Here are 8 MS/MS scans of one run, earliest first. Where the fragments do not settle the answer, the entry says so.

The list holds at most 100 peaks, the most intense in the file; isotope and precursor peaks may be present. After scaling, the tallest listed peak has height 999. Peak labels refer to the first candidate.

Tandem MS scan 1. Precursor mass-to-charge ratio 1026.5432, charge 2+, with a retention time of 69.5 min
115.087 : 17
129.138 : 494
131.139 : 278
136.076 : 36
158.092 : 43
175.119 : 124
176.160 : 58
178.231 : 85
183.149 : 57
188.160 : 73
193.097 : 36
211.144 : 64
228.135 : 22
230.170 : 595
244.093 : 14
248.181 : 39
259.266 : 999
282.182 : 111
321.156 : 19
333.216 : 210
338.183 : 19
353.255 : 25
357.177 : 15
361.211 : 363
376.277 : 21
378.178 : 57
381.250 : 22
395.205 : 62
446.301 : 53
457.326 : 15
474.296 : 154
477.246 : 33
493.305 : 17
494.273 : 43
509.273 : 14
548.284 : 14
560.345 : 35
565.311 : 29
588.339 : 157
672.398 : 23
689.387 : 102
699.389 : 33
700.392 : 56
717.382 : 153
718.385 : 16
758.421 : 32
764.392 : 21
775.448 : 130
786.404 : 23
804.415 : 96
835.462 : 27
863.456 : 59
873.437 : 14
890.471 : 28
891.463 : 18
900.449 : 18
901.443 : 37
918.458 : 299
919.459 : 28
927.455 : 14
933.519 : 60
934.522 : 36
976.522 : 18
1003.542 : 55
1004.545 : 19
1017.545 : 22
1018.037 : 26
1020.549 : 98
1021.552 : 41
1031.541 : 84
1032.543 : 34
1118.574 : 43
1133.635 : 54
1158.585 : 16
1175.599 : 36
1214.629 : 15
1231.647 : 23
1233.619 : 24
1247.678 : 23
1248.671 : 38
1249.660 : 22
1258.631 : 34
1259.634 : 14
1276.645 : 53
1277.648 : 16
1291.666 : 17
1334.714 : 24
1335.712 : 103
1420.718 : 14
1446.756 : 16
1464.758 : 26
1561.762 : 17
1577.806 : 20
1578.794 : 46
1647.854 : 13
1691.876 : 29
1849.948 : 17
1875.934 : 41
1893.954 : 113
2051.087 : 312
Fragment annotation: [(175.119, "y1"), (338.183, "y2"), (395.205, "y3"), (494.273, "y4"), (565.311, "y5"), (775.448, "y7"), (933.519, "y9"), (1020.549, "y10"), (1133.635, "y11"), (1247.678, "y12"), (1334.714, "y13"), (1577.806, "y15"), (361.211, "b1"), (474.296, "b2"), (588.339, "b3"), (717.382, "b4"), (804.415, "b5"), (918.458, "b6"), (1031.541, "b7"), (1118.574, "b8"), (1175.599, "b9"), (1276.645, "b10"), (158.092, "y1-NH3"), (321.156, "y2-NH3"), (378.178, "y3-NH3"), (477.246, "y4-NH3"), (548.284, "y5-NH3"), (758.421, "y7-NH3"), (786.404, "b5-H2O"), (900.449, "b6-H2O"), (1258.631, "b10-H2O"), (333.216, "a1"), (446.301, "a2"), (560.345, "a3"), (689.387, "a4"), (1003.542, "a7"), (2051.087, "precursor"), (183.149, "PL-CO internal"), (211.144, "PL internal"), (228.135, "LN internal"), (244.093, "NE internal"), (282.182, "PLA internal"), (357.177, "LNE internal"), (381.250, "PLAV internal"), (136.076, "imm(Y)"), (230.170, "whole tag"), (129.138, "reporter ion"), (131.139, "reporter ion"), (718.385, "b4+i"), (919.459, "b6+i"), (934.522, "y9+i"), (1004.545, "a7+i"), (1021.552, "y10+i"), (1032.543, "b7+i"), (1248.671, "y12+i"), (1259.634, "b10-H2O+i"), (1277.648, "b10+i"), (1335.712, "y13+i")]
Peptide call: [+229.1629]-MLNESNISGTPLAVGYR isolated at M+1
How sure: high, 99%
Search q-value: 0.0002 | Residues the ladder does not order: P11-L12

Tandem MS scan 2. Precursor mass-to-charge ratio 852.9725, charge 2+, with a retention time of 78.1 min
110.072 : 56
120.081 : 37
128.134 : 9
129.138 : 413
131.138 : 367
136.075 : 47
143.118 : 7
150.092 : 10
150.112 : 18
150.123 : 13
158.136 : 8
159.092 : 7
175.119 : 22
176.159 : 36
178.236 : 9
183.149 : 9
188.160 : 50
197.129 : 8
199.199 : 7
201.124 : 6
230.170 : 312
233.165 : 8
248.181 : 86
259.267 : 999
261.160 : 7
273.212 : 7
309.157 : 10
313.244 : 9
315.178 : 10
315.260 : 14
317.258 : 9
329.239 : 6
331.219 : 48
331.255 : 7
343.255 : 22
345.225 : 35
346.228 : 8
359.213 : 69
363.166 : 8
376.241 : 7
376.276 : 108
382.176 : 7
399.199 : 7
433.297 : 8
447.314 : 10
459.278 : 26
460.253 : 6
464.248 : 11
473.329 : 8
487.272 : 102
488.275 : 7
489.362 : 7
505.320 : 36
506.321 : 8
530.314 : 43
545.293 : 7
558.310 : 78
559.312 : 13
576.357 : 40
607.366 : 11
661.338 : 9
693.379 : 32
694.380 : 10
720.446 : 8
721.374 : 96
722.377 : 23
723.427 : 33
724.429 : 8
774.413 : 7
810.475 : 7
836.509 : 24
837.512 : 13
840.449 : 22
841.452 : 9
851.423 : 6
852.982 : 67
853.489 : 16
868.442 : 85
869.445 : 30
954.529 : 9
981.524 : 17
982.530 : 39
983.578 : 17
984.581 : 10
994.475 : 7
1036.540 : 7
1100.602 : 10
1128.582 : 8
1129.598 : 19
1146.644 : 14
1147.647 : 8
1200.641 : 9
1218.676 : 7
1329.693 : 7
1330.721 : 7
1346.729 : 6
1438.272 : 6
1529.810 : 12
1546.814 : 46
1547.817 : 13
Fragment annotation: [(376.276, "y1"), (505.320, "y2"), (576.357, "y3"), (723.427, "y4"), (836.509, "y5"), (983.578, "y6"), (1146.644, "y7"), (359.213, "b1"), (487.272, "b2"), (558.310, "b3"), (721.374, "b4"), (868.442, "b5"), (981.524, "b6"), (331.219, "a1"), (459.278, "a2"), (530.314, "a3"), (693.379, "a4"), (840.449, "a5"), (363.166, "QAY internal"), (382.176, "AYF internal"), (120.081, "imm(F)"), (136.075, "imm(Y)"), (230.170, "whole tag"), (128.134, "reporter ion"), (129.138, "reporter ion"), (131.138, "reporter ion"), (488.275, "b2+i"), (506.321, "y2+i"), (559.312, "b3+i"), (694.380, "a4+i"), (722.377, "b4+i"), (724.429, "y4+i"), (837.512, "y5+i"), (841.452, "a5+i"), (869.445, "b5+i"), (982.530, "b6+i"), (984.581, "y6+i"), (1147.647, "y7+i")]
Peptide call: [+229.1629]-EQAYFLFAEK[+229.1629] isolated at M+1
How sure: high, 99%
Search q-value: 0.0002 | Residues the ladder does not order: none

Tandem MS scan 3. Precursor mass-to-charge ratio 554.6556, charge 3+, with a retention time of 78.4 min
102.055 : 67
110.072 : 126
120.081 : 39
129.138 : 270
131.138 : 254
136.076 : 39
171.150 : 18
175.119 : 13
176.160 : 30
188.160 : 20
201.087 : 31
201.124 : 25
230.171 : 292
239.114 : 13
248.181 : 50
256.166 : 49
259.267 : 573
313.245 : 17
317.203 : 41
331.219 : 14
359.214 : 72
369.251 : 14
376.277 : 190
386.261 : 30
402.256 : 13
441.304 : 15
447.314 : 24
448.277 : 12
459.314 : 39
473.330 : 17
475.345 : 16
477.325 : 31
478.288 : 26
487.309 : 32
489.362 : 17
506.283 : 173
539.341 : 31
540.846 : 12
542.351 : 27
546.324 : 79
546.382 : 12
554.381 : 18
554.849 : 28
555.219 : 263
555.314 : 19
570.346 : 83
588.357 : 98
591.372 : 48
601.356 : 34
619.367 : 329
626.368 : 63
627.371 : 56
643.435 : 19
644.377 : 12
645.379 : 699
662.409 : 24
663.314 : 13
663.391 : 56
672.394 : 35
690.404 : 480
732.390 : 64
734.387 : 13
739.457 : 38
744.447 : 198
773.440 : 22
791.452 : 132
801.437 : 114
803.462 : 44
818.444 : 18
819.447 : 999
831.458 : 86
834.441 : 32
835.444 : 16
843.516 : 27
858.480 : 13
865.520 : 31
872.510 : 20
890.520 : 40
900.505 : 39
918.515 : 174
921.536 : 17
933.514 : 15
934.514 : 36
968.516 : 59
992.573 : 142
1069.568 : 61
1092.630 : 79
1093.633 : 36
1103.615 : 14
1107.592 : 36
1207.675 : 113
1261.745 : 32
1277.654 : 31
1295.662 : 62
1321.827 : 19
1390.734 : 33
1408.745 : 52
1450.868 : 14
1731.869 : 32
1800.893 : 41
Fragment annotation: -
Peptide call: not identified

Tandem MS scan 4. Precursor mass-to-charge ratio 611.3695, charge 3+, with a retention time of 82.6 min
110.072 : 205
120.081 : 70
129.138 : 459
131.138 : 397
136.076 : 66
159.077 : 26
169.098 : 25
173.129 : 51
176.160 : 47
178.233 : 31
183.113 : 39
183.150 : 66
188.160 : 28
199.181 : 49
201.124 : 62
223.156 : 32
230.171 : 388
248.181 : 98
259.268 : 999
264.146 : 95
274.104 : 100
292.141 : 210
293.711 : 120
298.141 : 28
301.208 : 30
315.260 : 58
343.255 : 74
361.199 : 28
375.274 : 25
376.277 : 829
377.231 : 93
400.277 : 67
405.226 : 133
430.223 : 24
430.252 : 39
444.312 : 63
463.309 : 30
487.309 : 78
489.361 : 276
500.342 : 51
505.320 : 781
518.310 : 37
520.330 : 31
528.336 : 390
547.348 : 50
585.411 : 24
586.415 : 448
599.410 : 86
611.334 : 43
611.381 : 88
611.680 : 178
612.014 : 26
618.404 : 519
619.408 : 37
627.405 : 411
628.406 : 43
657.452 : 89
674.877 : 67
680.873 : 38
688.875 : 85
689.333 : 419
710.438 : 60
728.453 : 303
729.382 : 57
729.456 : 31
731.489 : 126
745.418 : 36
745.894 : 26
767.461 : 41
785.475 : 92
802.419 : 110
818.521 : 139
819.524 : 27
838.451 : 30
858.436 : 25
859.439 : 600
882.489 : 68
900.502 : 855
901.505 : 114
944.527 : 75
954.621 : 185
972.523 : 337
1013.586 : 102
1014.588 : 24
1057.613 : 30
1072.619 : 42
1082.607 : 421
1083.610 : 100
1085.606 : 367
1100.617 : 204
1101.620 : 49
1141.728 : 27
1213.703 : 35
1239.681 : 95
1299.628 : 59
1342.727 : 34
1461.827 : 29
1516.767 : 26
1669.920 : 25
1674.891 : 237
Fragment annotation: [(376.277, "y1"), (505.320, "y2"), (618.404, "y3"), (731.489, "y4"), (818.521, "y5"), (343.255, "b1"), (400.277, "b2"), (528.336, "b3"), (627.405, "b4"), (728.453, "b5"), (785.475, "b6"), (900.502, "b7"), (1013.586, "b8"), (1100.617, "b9"), (1213.703, "b10"), (487.309, "y2-H2O"), (710.438, "b5-H2O"), (767.461, "b6-H2O"), (882.489, "b7-H2O"), (1082.607, "b9-H2O"), (315.260, "a1"), (500.342, "a3"), (599.410, "a4"), (1072.619, "a9"), (159.077, "TG internal"), (173.129, "VT-CO internal"), (183.113, "VT-H2O internal"), (201.124, "VT internal"), (274.104, "TGD internal"), (230.171, "whole tag"), (129.138, "reporter ion"), (131.138, "reporter ion"), (619.408, "y3+i"), (628.406, "b4+i"), (729.456, "b5+i"), (819.524, "y5+i"), (901.505, "b7+i"), (1014.588, "b8+i"), (1083.610, "b9-H2O+i"), (1101.620, "b9+i")]
Peptide call: [+229.1629]-LGQVTGDLSLIEK[+229.1629] isolated at M+1
How sure: high, 99%
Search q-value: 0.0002 | Residues the ladder does not order: none

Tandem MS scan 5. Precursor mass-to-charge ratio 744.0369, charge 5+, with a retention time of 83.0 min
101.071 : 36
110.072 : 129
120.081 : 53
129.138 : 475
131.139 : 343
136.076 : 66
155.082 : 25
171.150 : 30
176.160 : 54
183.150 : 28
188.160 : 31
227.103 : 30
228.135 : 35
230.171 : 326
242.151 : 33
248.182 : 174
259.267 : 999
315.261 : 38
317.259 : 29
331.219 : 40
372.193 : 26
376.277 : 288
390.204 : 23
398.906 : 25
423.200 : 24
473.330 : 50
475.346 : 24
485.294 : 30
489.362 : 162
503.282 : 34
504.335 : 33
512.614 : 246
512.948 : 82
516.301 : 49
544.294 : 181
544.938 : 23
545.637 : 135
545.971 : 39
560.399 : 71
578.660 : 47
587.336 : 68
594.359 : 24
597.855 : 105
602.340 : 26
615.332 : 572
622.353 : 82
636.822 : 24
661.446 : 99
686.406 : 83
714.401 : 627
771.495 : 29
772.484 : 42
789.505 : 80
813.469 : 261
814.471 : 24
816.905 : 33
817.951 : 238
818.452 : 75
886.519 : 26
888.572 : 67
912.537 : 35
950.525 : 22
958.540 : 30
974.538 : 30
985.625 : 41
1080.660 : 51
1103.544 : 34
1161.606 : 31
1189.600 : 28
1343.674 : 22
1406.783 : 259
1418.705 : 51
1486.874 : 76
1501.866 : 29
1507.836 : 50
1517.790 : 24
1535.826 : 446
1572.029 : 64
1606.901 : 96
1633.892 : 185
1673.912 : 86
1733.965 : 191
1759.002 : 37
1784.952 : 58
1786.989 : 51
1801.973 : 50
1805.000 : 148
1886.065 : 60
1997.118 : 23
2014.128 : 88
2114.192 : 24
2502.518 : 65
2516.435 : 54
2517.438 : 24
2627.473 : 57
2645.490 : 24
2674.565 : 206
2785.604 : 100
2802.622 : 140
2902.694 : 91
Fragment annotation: [(376.277, "y1"), (489.362, "y2"), (560.399, "y3"), (661.446, "y4"), (789.505, "y5"), (888.572, "y6"), (1572.029, "y10"), (2502.518, "y16"), (2674.565, "y18"), (2802.622, "y19"), (544.294, "b4"), (615.332, "b5"), (714.401, "b6"), (813.469, "b7"), (912.537, "b8"), (771.495, "y5-H2O"), (772.484, "y5-NH3"), (2785.604, "y19-NH3"), (516.301, "a4"), (587.336, "a5"), (686.406, "a6"), (101.071, "imm(Q)"), (230.171, "whole tag"), (129.138, "reporter ion"), (131.139, "reporter ion"), (814.471, "b7+i")]
Peptide call: [+229.1629]-AGGEAVVVQGDVTK[+229.1629]EEDVK[+229.1629]NIVQTAIK[+229.1629] isolated at M+2
How sure: fairly high, 95%
Alternative assignments: [+229.1629]-AGGEAVVVQ[+0.9840]GDVTK[+229.1629]EEDVK[+229.1629]NIVQTAIK[+229.1629] isolated at M+1 (very low, 5%)
Either deamidation, or the instrument picked a heavier isotope.
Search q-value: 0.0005 | Residues the ladder does not order: A1-E4, G10-D11, V12-D17, V18-I21

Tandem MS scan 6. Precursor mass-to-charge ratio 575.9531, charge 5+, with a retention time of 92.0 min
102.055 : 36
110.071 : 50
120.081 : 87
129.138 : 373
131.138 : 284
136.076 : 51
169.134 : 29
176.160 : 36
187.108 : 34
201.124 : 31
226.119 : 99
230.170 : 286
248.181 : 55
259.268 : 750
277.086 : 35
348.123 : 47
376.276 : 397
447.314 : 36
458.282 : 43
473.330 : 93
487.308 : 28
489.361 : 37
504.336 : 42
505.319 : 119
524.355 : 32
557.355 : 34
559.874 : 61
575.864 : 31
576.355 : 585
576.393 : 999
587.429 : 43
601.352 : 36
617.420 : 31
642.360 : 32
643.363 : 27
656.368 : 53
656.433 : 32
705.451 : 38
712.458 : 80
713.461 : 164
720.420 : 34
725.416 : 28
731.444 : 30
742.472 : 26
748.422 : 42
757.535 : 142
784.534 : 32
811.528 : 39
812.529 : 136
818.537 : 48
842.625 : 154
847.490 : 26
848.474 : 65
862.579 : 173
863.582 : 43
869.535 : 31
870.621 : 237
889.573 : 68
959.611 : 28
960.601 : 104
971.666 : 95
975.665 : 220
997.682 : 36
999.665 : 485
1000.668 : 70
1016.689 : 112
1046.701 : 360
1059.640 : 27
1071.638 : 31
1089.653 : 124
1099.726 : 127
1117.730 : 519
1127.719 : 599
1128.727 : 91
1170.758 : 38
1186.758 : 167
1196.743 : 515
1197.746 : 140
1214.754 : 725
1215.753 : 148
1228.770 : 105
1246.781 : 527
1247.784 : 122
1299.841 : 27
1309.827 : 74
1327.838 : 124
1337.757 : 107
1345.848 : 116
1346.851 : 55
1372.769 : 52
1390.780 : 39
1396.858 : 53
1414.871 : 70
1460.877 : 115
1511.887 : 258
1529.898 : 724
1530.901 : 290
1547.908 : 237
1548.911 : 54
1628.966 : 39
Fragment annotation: [(376.276, "y1"), (505.319, "y2"), (862.579, "y3"), (975.665, "y4"), (1046.701, "y5"), (1117.730, "y6"), (1246.781, "y7"), (1345.848, "y8"), (1460.877, "y9"), (1547.908, "y10"), (587.429, "b1"), (757.535, "b3"), (870.621, "b4"), (999.665, "b5"), (1127.719, "b6"), (1214.754, "b7"), (1327.838, "b8"), (1414.871, "b9"), (1529.898, "b10"), (1628.966, "b11"), (487.308, "y2-H2O"), (1099.726, "y6-H2O"), (1228.770, "y7-H2O"), (1196.743, "b7-H2O"), (1309.827, "b8-H2O"), (1396.858, "b9-H2O"), (1511.887, "b10-H2O"), (842.625, "a4"), (971.666, "a5"), (1186.758, "a7"), (1299.841, "a8"), (201.124, "SL internal"), (102.055, "imm(E)"), (230.170, "whole tag"), (129.138, "reporter ion"), (131.138, "reporter ion"), (863.582, "y3+i"), (1000.668, "b5+i"), (1128.727, "b6+i"), (1197.746, "b7-H2O+i"), (1215.753, "b7+i"), (1247.784, "y7+i"), (1346.851, "y8+i"), (1530.901, "b10+i"), (1548.911, "y10+i")]
Peptide call: [+229.1629]-K[+229.1629]IGIEQSLSDVEAALK[+229.1629]EK[+229.1629] isolated at M+1
How sure: high, 99%
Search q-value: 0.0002 | Residues the ladder does not order: I2-G3

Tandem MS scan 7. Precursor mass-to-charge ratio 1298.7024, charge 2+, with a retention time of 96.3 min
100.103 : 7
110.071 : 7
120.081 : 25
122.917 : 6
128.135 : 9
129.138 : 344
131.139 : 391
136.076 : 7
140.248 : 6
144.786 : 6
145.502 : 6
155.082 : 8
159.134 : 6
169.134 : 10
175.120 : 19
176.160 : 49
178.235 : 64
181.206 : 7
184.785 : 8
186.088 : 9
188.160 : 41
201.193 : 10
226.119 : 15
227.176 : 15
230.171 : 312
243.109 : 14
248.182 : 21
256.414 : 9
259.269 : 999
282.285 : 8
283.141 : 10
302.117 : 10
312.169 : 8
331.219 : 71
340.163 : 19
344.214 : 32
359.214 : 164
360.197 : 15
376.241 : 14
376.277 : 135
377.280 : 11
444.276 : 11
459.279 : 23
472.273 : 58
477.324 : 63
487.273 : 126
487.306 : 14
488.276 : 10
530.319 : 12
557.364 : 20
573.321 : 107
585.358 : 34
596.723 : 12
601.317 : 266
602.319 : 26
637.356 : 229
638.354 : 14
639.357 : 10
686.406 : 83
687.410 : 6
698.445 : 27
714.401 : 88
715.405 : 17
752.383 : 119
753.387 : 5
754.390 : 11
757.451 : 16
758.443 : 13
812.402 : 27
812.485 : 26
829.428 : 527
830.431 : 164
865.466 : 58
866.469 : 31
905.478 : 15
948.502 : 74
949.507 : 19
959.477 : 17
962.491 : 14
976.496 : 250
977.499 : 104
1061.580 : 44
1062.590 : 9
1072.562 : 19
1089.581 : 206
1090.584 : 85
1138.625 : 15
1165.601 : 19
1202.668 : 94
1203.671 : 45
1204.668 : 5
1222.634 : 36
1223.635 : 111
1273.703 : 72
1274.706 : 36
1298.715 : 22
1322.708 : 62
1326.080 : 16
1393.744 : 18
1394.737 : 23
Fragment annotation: [(376.277, "y1"), (477.324, "y2"), (637.356, "y3"), (752.383, "y4"), (865.466, "y5"), (1222.634, "y10"), (359.214, "b1"), (487.273, "b2"), (601.317, "b3"), (714.401, "b4"), (829.428, "b5"), (976.496, "b6"), (1089.581, "b7"), (1202.668, "b8"), (1273.703, "b9"), (812.402, "b5-NH3"), (959.477, "b6-NH3"), (1072.562, "b7-NH3"), (331.219, "a1"), (459.279, "a2"), (573.321, "a3"), (686.406, "a4"), (948.502, "a6"), (1061.580, "a7"), (227.176, "LL internal"), (243.109, "QN internal"), (120.081, "imm(F)"), (230.171, "whole tag"), (128.135, "reporter ion"), (129.138, "reporter ion"), (131.139, "reporter ion"), (377.280, "y1+i"), (488.276, "b2+i"), (602.319, "b3+i"), (638.354, "y3+i"), (639.357, "y3+2i"), (687.410, "a4+i"), (715.405, "b4+i"), (753.387, "y4+i"), (754.390, "y4+2i"), (830.431, "b5+i"), (866.469, "y5+i"), (949.507, "a6+i"), (977.499, "b6+i"), (1062.590, "a7+i"), (1090.584, "b7+i"), (1203.671, "b8+i"), (1204.668, "b8+2i"), (1223.635, "y10+i"), (1274.706, "b9+i")]
Peptide call: [+229.1629]-EQNIDFLLAVGGGSVIDC[+57.0215]TK[+229.1629] isolated at M+2
How sure: high, 99%
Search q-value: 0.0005 | Residues the ladder does not order: G11-V15

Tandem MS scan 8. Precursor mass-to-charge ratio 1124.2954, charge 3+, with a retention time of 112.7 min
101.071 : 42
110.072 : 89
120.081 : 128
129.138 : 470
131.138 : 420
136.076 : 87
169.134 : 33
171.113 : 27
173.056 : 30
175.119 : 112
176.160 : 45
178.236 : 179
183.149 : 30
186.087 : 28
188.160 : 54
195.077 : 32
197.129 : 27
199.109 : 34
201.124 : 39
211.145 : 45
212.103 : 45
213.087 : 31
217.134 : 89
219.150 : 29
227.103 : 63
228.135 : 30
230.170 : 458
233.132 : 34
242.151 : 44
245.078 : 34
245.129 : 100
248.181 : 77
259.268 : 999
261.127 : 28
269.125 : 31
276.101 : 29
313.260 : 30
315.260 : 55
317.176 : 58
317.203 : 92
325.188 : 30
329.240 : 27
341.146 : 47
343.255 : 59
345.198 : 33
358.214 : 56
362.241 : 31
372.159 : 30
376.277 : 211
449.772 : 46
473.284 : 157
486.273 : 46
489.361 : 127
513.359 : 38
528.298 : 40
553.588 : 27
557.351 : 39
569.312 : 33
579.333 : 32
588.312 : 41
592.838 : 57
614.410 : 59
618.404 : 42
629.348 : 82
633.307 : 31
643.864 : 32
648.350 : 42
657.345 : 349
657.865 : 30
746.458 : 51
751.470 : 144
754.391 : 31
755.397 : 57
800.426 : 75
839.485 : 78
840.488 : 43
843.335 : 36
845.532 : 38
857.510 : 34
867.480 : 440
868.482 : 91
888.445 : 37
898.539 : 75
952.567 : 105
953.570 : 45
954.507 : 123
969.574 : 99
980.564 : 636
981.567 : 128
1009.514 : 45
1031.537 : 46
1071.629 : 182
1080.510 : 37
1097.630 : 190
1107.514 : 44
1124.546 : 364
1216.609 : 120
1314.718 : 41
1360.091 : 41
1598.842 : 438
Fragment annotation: [(376.277, "y1"), (489.361, "y2"), (618.404, "y3"), (746.458, "y5"), (845.532, "y6"), (1071.629, "y8"), (343.255, "b1"), (513.359, "b3"), (614.410, "b4"), (751.470, "b5"), (898.539, "b6"), (449.772, "b6^2"), (969.574, "b7"), (1097.630, "b8"), (592.838, "b9^2"), (1598.842, "b13"), (648.350, "b10-H2O^2"), (315.260, "a1"), (228.135, "VGA internal"), (101.071, "imm(Q)"), (110.072, "imm(H)"), (120.081, "imm(F)"), (230.170, "whole tag"), (129.138, "reporter ion"), (131.138, "reporter ion")]
Peptide call: [+229.1629]-IGITHFAQSELGDIVFVELPEVGAEIK[+229.1629] isolated at M+1
How sure: high, 99%
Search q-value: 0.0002 | Residues the ladder does not order: G2-I3, E10-D13, I14-L19, P20-E21, G23-A24

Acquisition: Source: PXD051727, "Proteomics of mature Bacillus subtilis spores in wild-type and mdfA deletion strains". The sample was taken from Bacillus subtilis PY79. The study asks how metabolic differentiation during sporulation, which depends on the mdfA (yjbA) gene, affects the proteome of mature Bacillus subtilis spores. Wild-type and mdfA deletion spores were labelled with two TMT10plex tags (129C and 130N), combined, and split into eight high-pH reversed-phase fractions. Enzyme used for proteolysis: trypsin. Instrument for these spectra: Orbitrap Fusion.